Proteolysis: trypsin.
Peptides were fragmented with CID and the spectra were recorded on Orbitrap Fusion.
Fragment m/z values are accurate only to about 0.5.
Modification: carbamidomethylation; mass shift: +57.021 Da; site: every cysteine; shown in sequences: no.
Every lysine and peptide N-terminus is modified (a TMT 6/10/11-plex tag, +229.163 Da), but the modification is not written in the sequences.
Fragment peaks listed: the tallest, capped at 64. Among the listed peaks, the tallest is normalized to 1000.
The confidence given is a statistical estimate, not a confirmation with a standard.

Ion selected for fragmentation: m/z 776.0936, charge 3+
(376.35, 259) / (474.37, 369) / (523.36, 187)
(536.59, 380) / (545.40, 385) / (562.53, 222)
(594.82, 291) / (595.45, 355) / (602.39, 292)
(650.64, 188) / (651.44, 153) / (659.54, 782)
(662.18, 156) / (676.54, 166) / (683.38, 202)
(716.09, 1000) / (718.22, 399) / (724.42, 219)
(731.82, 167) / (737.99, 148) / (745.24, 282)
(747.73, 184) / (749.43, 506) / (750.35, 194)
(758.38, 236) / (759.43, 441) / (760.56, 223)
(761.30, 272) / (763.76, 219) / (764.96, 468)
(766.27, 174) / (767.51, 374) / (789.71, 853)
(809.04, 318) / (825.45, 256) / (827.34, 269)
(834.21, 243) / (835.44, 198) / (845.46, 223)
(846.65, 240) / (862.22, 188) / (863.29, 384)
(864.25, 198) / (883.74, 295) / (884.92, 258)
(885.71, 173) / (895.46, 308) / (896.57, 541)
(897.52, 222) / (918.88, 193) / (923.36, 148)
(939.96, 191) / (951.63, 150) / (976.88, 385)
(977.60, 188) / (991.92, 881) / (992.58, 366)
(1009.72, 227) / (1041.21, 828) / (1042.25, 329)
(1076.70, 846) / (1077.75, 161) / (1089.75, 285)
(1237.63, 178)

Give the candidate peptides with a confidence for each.
1. FVSSPQTIVELFFQEVAR, probability 99%

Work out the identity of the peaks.
y4: 474.37
b3-H2O or b8^2+: 545.40
y5: 602.39
b10-H2O^2+ or b4: 650.64
b10^2+: 659.54
b11^2+: 716.09
y6: 749.43
y6 M+1: 750.35
b12^2+: 789.71
b13^2+: 863.29
y7: 896.57
y7 M+1: 897.52
b15^2+: 991.92
y8: 1009.72
b16^2+: 1041.21
b17^2+: 1076.70
b8: 1089.75
y10: 1237.63

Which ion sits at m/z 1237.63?
m/z 1237.63 = y10; the last 10 residues (VELFFQEVAR), charge 1+.

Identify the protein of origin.
Nuclear pore complex protein Nup160 (NUP160, Q12769), residues 815 to 832.